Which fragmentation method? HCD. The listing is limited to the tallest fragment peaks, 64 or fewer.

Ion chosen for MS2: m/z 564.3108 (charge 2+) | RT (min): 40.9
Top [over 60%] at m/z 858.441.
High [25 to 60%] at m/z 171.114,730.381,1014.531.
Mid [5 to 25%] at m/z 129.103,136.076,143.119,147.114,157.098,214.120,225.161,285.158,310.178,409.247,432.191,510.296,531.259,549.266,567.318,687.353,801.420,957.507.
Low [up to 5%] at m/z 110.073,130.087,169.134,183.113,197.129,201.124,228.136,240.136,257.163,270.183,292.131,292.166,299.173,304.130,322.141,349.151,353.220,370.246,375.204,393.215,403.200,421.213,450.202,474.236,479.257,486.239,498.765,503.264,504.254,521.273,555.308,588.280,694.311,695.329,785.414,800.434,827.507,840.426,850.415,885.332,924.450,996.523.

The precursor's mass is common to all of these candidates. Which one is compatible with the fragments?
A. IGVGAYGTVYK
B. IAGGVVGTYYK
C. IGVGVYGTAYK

It is A, IGVGAYGTVYK.

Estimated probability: 99%
Fragment annotation: 858.44 (y8), 1014.53 (y10), 171.11 (b2), 730.38 (y6), 567.32 (y5), 310.18 (y2), 801.42 (y7), 957.51 (y9), 129.10 (y1-H2O), 157.10 (internal-GV), 136.08 (Y immonium), 285.16 (internal-GVGA), 409.25 (y3), 147.11 (y1), 143.12 (a2), 510.30 (y4), 214.12 (internal-GVG), 840.43 (y8-H2O), 555.31 (precursor-H2O²⁺), 228.14 (internal-VGA), 270.18 (b3), 304.13 (internal-YGT-H2O), 183.11 (internal-TV-H2O), 498.77 (y10-H2O²⁺), 996.52 (y10-H2O), 322.14 (internal-YGT), 130.09 (y1-NH3), 349.15 (internal-GAYG), 292.13 (internal-GAY), 421.21 (y8-NH3²⁺), 292.17 (y2-H2O), 201.12 (internal-TV), 479.26 (y9²⁺), 800.43 (b9-H2O)